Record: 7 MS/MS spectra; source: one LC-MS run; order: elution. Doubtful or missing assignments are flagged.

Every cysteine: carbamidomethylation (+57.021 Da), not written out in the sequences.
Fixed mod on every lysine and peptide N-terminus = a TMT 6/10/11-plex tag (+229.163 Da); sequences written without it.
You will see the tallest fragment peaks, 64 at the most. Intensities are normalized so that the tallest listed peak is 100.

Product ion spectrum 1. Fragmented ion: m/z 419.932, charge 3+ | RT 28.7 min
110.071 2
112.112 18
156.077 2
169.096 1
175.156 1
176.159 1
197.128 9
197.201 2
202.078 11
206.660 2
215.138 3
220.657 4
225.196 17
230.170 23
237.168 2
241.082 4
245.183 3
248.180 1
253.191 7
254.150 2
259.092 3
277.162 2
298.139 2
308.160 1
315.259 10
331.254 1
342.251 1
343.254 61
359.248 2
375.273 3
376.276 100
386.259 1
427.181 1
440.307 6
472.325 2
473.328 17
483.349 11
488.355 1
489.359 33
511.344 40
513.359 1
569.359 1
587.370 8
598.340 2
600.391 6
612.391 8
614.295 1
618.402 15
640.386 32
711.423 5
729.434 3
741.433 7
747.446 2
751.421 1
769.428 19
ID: LPAEEIK
Assignment confidence: 80%
Could also be: LPAEELK (confidence 10%)
I/L variants: identical fragment masses.
Peak identities (best match):
110.071 2 unassigned
112.112 18 unassigned
156.077 2 unassigned
169.096 1 int(PA)
175.156 1 unassigned
176.159 1 unassigned
197.128 9 unassigned
197.201 2 unassigned
202.078 11 unassigned
206.660 2 unassigned
215.138 3 unassigned
220.657 4 unassigned
225.196 17 unassigned
230.170 23 intact tag
237.168 2 unassigned
241.082 4 int(EE-H2O)
245.183 3 y2^2+
248.180 1 unassigned
253.191 7 unassigned
254.150 2 unassigned
259.092 3 int(EE)
277.162 2 unassigned
298.139 2 int(PAE)
308.160 1 unassigned
315.259 10 a1
331.254 1 unassigned
342.251 1 unassigned
343.254 61 b1
359.248 2 y1-NH3
375.273 3 unassigned
376.276 100 y1
386.259 1 unassigned
427.181 1 int(PAEE)
440.307 6 b2
472.325 2 unassigned
473.328 17 unassigned
483.349 11 a3
488.355 1 unassigned
489.359 33 y2
511.344 40 b3
513.359 1 unassigned
569.359 1 unassigned
587.370 8 unassigned
598.340 2 unassigned
600.391 6 y3-H2O
612.391 8 a4
614.295 1 unassigned
618.402 15 y3
640.386 32 b4
711.423 5 unassigned
729.434 3 y4-H2O
741.433 7 a5
747.446 2 y4
751.421 1 b5-H2O
769.428 19 b5

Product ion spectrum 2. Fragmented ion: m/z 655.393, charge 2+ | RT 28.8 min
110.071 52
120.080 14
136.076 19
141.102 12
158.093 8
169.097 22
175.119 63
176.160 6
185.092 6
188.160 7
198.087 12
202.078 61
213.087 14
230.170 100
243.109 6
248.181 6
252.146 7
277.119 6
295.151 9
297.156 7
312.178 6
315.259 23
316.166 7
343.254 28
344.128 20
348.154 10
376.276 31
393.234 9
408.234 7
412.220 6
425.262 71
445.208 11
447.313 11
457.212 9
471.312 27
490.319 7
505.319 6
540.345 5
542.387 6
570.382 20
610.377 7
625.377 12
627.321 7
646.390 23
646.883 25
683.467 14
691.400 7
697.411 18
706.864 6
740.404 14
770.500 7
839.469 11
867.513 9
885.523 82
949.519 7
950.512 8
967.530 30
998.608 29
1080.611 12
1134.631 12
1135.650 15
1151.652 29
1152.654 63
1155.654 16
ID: IQVISDLHR
Assignment confidence: 99%
Could also be: none close
Peak identities:
110.071 52 imm H
120.080 14 unassigned
136.076 19 unassigned
141.102 12 unassigned
158.093 8 y1-NH3
169.097 22 unassigned
175.119 63 y1
176.160 6 unassigned
185.092 6 unassigned
188.160 7 unassigned
198.087 12 unassigned
202.078 61 unassigned
213.087 14 unassigned
230.170 100 intact tag
243.109 6 unassigned
248.181 6 unassigned
252.146 7 unassigned
277.119 6 unassigned
295.151 9 y2-NH3
297.156 7 unassigned
312.178 6 y2
315.259 23 a1
316.166 7 unassigned
343.254 28 b1
344.128 20 unassigned
348.154 10 unassigned
376.276 31 unassigned
393.234 9 unassigned
408.234 7 y3-NH3
412.220 6 unassigned
425.262 71 y3
445.208 11 unassigned
447.313 11 unassigned
457.212 9 unassigned
471.312 27 b2
490.319 7 unassigned
505.319 6 unassigned
540.345 5 unassigned
542.387 6 a3
570.382 20 b3
610.377 7 unassigned
625.377 12 unassigned
627.321 7 y5
646.390 23 precursor-H2O^2+
646.883 25 precursor-NH3^2+
683.467 14 b4
691.400 7 unassigned
697.411 18 unassigned
706.864 6 unassigned
740.404 14 y6
770.500 7 b5
839.469 11 y7
867.513 9 b6-H2O
885.523 82 b6
949.519 7 y8-H2O
950.512 8 y8-NH3
967.530 30 y8
998.608 29 b7
1080.611 12 unassigned
1134.631 12 unassigned
1135.650 15 unassigned
1151.652 29 unassigned
1152.654 63 unassigned
1155.654 16 unassigned

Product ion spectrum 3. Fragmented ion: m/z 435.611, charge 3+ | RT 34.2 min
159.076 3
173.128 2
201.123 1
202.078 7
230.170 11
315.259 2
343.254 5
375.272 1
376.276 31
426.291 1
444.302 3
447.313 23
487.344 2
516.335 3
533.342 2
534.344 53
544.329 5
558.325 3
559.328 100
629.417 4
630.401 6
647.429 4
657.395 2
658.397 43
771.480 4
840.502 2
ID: ITDVLSAK
Assignment confidence: 99%
Could also be: none close
Peak identities:
159.076 3 int(SA)
173.128 2 int(LS-CO)
201.123 1 int(LS)
202.078 7 unassigned
230.170 11 intact tag
315.259 2 a1
343.254 5 b1
375.272 1 unassigned
376.276 31 y1
426.291 1 b2-H2O
444.302 3 b2
447.313 23 y2
487.344 2 unassigned
516.335 3 y3-H2O
533.342 2 unassigned
534.344 53 y3
544.329 5 unassigned
558.325 3 unassigned
559.328 100 b3
629.417 4 y4-H2O
630.401 6 y4-NH3
647.429 4 y4
657.395 2 unassigned
658.397 43 b4
771.480 4 b5
840.502 2 b6-H2O

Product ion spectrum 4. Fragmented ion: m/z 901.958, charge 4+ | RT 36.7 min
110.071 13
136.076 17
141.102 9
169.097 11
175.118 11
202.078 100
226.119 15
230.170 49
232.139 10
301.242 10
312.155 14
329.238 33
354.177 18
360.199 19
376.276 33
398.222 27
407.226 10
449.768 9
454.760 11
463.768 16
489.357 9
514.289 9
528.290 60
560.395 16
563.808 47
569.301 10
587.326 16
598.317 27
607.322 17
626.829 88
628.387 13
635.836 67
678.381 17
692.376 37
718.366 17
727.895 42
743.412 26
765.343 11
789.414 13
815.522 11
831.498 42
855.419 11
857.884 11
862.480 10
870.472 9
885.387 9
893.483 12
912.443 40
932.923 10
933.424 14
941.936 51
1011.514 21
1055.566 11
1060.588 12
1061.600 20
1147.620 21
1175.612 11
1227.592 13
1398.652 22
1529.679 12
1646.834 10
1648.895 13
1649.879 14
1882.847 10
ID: no reliable match

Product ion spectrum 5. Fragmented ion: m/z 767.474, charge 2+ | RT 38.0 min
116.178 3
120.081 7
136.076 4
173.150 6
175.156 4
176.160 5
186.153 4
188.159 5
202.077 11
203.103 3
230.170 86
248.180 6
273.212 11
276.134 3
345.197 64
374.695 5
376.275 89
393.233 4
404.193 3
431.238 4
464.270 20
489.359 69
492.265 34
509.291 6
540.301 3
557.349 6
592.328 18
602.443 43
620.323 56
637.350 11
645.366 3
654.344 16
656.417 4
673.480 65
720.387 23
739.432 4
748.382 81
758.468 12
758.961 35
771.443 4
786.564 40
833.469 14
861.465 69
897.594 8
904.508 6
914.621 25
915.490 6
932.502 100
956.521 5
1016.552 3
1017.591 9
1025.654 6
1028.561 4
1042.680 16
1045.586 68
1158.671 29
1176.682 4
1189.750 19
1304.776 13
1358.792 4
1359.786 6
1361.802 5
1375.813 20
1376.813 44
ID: DFQQLAIIK
Assignment confidence: 99%
Could also be: none close
Peak identities:
116.178 3 unassigned
120.081 7 imm F
136.076 4 unassigned
173.150 6 unassigned
175.156 4 unassigned
176.160 5 unassigned
186.153 4 unassigned
188.159 5 unassigned
202.077 11 unassigned
203.103 3 unassigned
230.170 86 intact tag
248.180 6 unassigned
273.212 11 unassigned
276.134 3 int(FQ)
345.197 64 b1
374.695 5 unassigned
376.275 89 y1
393.233 4 unassigned
404.193 3 int(FQQ)
431.238 4 unassigned
464.270 20 a2
489.359 69 y2
492.265 34 b2
509.291 6 unassigned
540.301 3 unassigned
557.349 6 unassigned
592.328 18 a3
602.443 43 y3
620.323 56 b3
637.350 11 unassigned
645.366 3 unassigned
654.344 16 unassigned
656.417 4 unassigned
673.480 65 y4
720.387 23 a4
739.432 4 unassigned
748.382 81 b4
758.468 12 precursor-H2O^2+
758.961 35 precursor-NH3^2+
771.443 4 unassigned
786.564 40 y5
833.469 14 a5
861.465 69 b5
897.594 8 y6-NH3
904.508 6 a6
914.621 25 y6
915.490 6 unassigned
932.502 100 b6
956.521 5 unassigned
1016.552 3 unassigned
1017.591 9 a7
1025.654 6 y7-NH3
1028.561 4 b7-NH3
1042.680 16 y7
1045.586 68 b7
1158.671 29 b8
1176.682 4 unassigned
1189.750 19 y8
1304.776 13 unassigned
1358.792 4 unassigned
1359.786 6 unassigned
1361.802 5 unassigned
1375.813 20 unassigned
1376.813 44 unassigned

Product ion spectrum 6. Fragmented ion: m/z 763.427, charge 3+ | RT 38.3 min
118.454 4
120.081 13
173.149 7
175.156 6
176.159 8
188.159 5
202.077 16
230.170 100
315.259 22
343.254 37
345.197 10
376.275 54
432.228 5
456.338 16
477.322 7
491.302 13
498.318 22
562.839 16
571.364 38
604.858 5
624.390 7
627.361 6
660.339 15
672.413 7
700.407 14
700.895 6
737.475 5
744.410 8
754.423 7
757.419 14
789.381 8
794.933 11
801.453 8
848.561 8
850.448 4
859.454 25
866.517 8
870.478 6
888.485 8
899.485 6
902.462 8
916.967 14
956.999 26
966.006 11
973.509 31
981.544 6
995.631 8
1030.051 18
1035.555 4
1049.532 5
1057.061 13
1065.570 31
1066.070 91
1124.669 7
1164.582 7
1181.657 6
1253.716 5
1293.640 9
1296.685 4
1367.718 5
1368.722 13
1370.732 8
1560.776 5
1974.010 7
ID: ILDETSFEEFKDK
Assignment confidence: 99%
Could also be: none close
Peak identities:
118.454 4 unassigned
120.081 13 imm F
173.149 7 unassigned
175.156 6 unassigned
176.159 8 unassigned
188.159 5 unassigned
202.077 16 unassigned
230.170 100 intact tag
315.259 22 a1
343.254 37 b1
345.197 10 unassigned
376.275 54 y1
432.228 5 unassigned
456.338 16 b2
477.322 7 unassigned
491.302 13 y2
498.318 22 y4^2+
562.839 16 y5^2+
571.364 38 b3
604.858 5 unassigned
624.390 7 unassigned
627.361 6 y6^2+
660.339 15 unassigned
672.413 7 a4
700.407 14 b4
700.895 6 y7^2+
737.475 5 unassigned
744.410 8 y8^2+
754.423 7 unassigned
757.419 14 precursor-H2O^3+
789.381 8 unassigned
794.933 11 y9^2+
801.453 8 b5
848.561 8 y3
850.448 4 y10-H2O^2+
859.454 25 y10^2+
866.517 8 unassigned
870.478 6 b6-H2O
888.485 8 b6
899.485 6 b11^2+
902.462 8 unassigned
916.967 14 y11^2+
956.999 26 b12^2+
966.006 11 unassigned
973.509 31 y12^2+
981.544 6 unassigned
995.631 8 y4
1030.051 18 unassigned
1035.555 4 b7
1049.532 5 unassigned
1057.061 13 unassigned
1065.570 31 unassigned
1066.070 91 unassigned
1124.669 7 y5
1164.582 7 unassigned
1181.657 6 unassigned
1253.716 5 y6
1293.640 9 b9
1296.685 4 unassigned
1367.718 5 unassigned
1368.722 13 unassigned
1370.732 8 unassigned
1560.776 5 unassigned
1974.010 7 unassigned

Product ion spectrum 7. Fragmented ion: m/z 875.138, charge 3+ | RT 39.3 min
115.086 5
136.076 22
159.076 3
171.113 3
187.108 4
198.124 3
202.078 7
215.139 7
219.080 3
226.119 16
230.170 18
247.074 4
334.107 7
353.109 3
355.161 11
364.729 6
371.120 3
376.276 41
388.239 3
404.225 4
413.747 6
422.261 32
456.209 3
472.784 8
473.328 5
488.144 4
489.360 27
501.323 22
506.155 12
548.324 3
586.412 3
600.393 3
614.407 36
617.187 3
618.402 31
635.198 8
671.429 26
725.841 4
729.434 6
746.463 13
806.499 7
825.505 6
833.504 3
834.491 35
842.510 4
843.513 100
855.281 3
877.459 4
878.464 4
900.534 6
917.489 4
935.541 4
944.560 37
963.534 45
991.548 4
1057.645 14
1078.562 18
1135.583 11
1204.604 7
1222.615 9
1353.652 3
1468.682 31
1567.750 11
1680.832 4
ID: TGLIGYENGSMDVITPQEIK
Assignment confidence: 99%
Could also be: none close
Peak identities:
115.086 5 unassigned
136.076 22 imm Y
159.076 3 unassigned
171.113 3 int(GL)
187.108 4 unassigned
198.124 3 int(PQ-CO)
202.078 7 unassigned
215.139 7 int(IT)
219.080 3 int(SM)
226.119 16 int(PQ)
230.170 18 intact tag
247.074 4 int(MD)
334.107 7 int(SMD)
353.109 3 unassigned
355.161 11 int(PQE)
364.729 6 y4-H2O^2+
371.120 3 unassigned
376.276 41 y1
388.239 3 b2
404.225 4 unassigned
413.747 6 y5-NH3^2+
422.261 32 y5^2+
456.209 3 int(TPQE)
472.784 8 y6^2+
473.328 5 a3
488.144 4 unassigned
489.360 27 y2
501.323 22 b3
506.155 12 unassigned
548.324 3 unassigned
586.412 3 a4
600.393 3 y3-H2O
614.407 36 b4
617.187 3 unassigned
618.402 31 y3
635.198 8 unassigned
671.429 26 b5
725.841 4 unassigned
729.434 6 y4-NH3
746.463 13 y4
806.499 7 a6
825.505 6 y5-H2O
833.504 3 unassigned
834.491 35 b6
842.510 4 unassigned
843.513 100 y5
855.281 3 unassigned
877.459 4 unassigned
878.464 4 unassigned
900.534 6 unassigned
917.489 4 unassigned
935.541 4 a7
944.560 37 y6
963.534 45 b7
991.548 4 unassigned
1057.645 14 y7
1078.562 18 unassigned
1135.583 11 unassigned
1204.604 7 b10-NH3
1222.615 9 unassigned
1353.652 3 unassigned
1468.682 31 unassigned
1567.750 11 unassigned
1680.832 4 unassigned

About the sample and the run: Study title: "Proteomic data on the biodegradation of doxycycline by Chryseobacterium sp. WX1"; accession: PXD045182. Species: Chryseobacterium sp. P567. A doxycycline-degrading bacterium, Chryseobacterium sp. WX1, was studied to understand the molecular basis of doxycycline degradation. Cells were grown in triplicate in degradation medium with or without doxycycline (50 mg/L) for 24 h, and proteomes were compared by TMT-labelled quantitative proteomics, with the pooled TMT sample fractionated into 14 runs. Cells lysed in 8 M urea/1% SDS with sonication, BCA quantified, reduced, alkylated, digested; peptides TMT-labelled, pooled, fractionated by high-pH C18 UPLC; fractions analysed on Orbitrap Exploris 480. Sample details: strain: WX1; material: cells; time: 24 h; medium: doxycycline degradation medium. Proteolysis was carried out with trypsin. The instrument was Orbitrap Exploris 480, and the fragmentation method was HCD.